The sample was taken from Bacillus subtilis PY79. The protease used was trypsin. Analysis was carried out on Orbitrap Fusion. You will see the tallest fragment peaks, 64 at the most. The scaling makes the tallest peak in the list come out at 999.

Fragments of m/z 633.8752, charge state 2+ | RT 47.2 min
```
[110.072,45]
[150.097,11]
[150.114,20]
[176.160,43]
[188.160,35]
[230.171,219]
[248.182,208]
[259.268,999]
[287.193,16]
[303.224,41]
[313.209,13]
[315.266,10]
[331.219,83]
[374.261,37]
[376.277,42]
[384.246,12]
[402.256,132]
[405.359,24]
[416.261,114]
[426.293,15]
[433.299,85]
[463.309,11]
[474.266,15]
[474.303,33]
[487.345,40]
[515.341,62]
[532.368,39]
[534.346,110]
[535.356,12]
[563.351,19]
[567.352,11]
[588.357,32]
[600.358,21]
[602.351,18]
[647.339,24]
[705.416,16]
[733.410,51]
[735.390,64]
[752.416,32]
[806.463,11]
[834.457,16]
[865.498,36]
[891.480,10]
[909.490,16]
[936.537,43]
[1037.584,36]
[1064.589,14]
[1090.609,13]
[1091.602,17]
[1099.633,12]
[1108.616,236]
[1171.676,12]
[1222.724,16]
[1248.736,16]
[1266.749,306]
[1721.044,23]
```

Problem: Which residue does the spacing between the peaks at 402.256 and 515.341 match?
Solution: The residue mass of leucine or isoleucine (L/I) is 113.084, which matches the gap of 113.085.

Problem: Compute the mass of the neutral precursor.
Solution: 1265.736 Da [(m/z − 1.00728) × 2].

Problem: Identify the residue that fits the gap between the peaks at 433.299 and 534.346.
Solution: Observed difference: 101.047. Matching residue: threonine (T). Residue mass: 101.048.

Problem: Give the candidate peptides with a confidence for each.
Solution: [TMT6plex]-TALW[Dioxidation]TGK[TMT6plex]
Match probability: 90%
Also possible: none close

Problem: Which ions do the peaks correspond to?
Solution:
intact tag 230.171
a1 303.224
b1 331.219
a2 374.261
y1 376.277
b2-H2O 384.246
b2 402.256
y2 433.299
a3 487.345
b3 515.341
y3 534.346
a4 705.416
b4 733.410
y4-NH3 735.390
y4 752.416
a5 806.463
b5 834.457
y5 865.498
b6 891.480
y6 936.537
parent 1266.749

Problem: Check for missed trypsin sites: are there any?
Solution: It has none.